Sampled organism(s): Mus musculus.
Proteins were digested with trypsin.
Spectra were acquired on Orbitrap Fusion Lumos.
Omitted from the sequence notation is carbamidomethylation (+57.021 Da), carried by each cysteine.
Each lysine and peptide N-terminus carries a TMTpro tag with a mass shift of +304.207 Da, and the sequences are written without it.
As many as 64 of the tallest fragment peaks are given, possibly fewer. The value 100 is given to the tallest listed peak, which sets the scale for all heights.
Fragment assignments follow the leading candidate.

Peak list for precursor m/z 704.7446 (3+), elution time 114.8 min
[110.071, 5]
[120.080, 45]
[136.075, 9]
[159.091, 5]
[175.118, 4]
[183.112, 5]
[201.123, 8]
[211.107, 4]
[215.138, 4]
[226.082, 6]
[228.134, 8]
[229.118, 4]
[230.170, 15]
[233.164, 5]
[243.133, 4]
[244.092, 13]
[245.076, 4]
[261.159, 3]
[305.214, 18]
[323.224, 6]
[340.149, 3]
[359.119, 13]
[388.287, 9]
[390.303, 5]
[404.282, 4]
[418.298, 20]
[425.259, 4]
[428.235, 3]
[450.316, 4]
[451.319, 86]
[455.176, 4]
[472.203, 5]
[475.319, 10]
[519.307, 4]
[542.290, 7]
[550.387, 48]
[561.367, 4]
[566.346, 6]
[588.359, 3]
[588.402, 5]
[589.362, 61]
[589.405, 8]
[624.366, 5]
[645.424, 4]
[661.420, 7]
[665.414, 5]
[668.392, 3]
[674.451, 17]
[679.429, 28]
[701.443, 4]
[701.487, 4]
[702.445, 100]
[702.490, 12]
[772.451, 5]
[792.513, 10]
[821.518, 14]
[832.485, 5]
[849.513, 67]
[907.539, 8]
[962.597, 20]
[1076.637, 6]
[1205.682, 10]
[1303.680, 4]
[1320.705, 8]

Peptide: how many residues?
A total of 13 residues.

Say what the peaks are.
120.08 (immonium F); 201.12 (int. DL-CO); 215.14 (int. LE-CO); 226.08 (int. NE-H2O); 228.13 (int. NL); 229.12 (int. DL); 233.16 (int. LF-CO); 243.13 (int. LE); 244.09 (int. NE); 245.08 (int. ED); 261.16 (int. LF); 305.21 (tag ion); 359.12 (int. NED); 390.30 (a1); 418.30 (b1); 451.32 (y1); 472.20 (int. LNED); 475.32 (b2); 550.39 (y2); 561.37 (a3); 589.36 (b3); 661.42 (y3-H2O); 674.45 (a4); 679.43 (y3); 702.45 (b4); 792.51 (y4); 821.52 (a5); 832.49 (b5-NH3); 849.51 (b5); 907.54 (y5); 962.60 (b6); 1076.64 (b7); 1205.68 (b8); 1303.68 (b9-NH3); 1320.71 (b9)

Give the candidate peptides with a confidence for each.
* LGNLFLNEDLEVK (prob. 0.99)